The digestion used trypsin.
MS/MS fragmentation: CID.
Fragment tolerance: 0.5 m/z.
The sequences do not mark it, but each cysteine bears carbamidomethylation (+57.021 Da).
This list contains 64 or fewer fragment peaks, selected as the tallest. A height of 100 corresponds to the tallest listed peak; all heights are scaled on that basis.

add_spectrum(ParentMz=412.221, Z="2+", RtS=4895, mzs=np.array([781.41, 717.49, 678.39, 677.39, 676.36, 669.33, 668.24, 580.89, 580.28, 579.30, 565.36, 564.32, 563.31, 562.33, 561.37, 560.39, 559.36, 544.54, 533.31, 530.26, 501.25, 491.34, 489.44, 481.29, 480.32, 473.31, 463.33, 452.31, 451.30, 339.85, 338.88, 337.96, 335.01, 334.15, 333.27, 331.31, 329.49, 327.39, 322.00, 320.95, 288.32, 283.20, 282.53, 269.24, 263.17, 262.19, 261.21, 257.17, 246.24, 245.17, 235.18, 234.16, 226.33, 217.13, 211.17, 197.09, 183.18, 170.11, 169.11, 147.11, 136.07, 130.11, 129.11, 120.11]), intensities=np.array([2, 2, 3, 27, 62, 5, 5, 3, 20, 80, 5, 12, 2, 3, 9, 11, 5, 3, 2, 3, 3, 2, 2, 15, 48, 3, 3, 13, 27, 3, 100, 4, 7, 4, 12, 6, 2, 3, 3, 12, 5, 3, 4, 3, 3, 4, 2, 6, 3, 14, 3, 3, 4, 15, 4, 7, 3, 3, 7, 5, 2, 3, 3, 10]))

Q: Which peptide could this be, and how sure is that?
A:
1) FPVFGEK (prob. 98%)

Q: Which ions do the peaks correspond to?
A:
- 129.11: y1-H2O
- 147.11: y1
- 217.13: a2
- 245.17: b2
- 333.27: y3
- 338.88: y6 2+
- 473.31: b4-H2O
- 480.32: y4
- 481.29: y4 iso1
- 491.34: b4
- 530.26: b5-H2O
- 579.30: y5
- 580.28: y5 iso1
- 676.36: y6
- 677.39: b6
- 678.39: b6 iso1

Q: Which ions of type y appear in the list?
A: y1, y3, y4, y5 and y6.

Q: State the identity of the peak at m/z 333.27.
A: m/z 333.27 is y3: the last 3 residues (GEK), charge 1+.

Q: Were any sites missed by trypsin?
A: The peptide contains none.

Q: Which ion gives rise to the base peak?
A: At m/z 338.88 the ion is y6 2+, which denotes the last 6 residues (PVFGEK), charge 2+.